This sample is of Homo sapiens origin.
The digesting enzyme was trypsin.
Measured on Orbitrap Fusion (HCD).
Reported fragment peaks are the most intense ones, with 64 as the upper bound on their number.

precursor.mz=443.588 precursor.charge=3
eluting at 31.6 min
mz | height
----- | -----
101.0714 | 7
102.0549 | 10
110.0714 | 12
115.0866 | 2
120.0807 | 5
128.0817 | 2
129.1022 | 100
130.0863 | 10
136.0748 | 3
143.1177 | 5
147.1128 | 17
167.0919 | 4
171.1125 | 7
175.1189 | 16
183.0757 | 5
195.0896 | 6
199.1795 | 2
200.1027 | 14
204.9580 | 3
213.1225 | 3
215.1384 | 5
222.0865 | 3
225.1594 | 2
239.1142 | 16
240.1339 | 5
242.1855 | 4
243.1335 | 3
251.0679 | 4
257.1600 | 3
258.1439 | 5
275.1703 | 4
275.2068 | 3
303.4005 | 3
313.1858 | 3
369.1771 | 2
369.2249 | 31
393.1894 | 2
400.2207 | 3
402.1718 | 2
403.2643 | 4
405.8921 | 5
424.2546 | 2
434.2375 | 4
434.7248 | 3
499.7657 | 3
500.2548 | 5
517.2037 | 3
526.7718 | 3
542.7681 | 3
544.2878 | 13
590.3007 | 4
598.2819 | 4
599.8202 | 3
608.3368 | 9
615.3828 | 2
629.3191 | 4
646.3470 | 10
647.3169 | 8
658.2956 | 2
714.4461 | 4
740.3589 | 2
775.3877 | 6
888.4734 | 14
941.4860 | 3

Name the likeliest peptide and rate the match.
LKAQLENEKQK (99%)

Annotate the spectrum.
101.0714: imm(Q) | 102.0549: imm(E) | 129.1022: y1-H2O | 130.0863: y1-NH3 | 147.1128: y1 | 225.1594: b2-NH3 | 242.1855: b2 | 257.1600: y2-H2O | 258.1439: y2-NH3 | 275.1703: y2 | 313.1858: int(AQL) | 403.2643: y3 | 405.8921: y10+++ | 424.2546: b4-NH3 | 499.7657: y8-H2O++ | 500.2548: y8-NH3++ | 544.2878: y9++ | 599.8202: y10-NH3++ | 608.3368: y10++ | 629.3191: y5-NH3 | 646.3470: y5 | 775.3877: y6 | 888.4734: y7